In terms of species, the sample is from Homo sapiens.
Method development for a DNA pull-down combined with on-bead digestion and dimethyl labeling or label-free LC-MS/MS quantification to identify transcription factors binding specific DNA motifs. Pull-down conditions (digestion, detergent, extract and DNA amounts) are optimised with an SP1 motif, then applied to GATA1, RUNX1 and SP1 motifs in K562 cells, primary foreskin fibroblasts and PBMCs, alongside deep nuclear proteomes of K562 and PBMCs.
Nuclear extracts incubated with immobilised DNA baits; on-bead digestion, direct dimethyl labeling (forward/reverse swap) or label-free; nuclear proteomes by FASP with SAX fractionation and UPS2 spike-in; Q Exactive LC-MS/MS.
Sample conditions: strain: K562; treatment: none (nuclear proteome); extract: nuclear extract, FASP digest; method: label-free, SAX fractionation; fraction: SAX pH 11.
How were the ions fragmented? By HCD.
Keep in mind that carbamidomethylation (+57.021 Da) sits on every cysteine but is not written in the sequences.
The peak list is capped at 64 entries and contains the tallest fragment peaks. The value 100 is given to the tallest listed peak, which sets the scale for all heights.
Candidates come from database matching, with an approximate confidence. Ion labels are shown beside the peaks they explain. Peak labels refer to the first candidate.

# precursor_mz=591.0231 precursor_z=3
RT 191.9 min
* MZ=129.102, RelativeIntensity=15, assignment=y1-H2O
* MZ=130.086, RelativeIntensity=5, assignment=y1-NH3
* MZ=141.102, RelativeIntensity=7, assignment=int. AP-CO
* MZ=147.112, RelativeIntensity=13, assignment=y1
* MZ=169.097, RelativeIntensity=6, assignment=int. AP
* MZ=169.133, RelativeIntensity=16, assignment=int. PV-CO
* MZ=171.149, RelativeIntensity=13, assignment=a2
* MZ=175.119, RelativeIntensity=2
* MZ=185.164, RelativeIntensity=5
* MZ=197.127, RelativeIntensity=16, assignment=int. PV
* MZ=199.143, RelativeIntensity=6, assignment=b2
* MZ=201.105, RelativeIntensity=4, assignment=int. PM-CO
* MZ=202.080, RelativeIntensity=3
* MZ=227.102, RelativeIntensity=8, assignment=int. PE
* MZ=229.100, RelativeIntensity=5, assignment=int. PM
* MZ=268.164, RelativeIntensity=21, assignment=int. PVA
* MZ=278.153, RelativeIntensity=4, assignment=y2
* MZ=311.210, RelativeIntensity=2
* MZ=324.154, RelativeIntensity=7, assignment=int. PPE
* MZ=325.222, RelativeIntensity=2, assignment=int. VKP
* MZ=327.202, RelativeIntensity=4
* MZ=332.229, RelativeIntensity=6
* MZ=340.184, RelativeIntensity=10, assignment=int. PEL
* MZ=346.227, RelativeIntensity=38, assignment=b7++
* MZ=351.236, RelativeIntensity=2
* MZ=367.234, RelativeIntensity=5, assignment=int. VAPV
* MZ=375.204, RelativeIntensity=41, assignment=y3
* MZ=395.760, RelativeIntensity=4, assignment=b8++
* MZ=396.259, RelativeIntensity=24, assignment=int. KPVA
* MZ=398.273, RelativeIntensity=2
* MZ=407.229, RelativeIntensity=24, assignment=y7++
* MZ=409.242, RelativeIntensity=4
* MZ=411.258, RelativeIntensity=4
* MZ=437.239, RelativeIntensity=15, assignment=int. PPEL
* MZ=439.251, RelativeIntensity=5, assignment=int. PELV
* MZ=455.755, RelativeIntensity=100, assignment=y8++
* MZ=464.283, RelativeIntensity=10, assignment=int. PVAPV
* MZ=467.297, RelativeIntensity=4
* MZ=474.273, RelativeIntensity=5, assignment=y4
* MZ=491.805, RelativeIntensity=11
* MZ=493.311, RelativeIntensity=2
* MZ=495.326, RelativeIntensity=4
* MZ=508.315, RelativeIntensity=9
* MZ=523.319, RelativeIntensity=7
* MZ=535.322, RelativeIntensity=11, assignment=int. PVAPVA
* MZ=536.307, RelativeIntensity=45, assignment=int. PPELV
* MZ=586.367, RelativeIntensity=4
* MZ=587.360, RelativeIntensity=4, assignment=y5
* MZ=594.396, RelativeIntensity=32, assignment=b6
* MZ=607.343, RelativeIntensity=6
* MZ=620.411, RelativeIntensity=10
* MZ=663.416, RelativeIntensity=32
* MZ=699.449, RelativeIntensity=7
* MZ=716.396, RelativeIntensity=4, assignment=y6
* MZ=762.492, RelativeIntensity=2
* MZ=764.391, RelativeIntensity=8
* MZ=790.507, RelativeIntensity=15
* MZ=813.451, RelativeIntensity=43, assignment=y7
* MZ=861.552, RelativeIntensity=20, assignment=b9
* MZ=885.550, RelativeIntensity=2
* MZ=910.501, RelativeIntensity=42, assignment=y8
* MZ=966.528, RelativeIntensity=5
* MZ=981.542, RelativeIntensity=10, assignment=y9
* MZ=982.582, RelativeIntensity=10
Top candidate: VVKPVAPVAPPELVPMK [near certain]
Elemental formula: C84H143N19O20S; Calculated monoisotopic mass: 1770.0477 Da; Intensity explained: 79%; Cleavages seen: 12 of 16; Protein match: Histone-lysine N-methyltransferase 2D (KMT2D, O14686); Protein positions: 1560-1576; Residues whose order the peaks leave open: K3-A6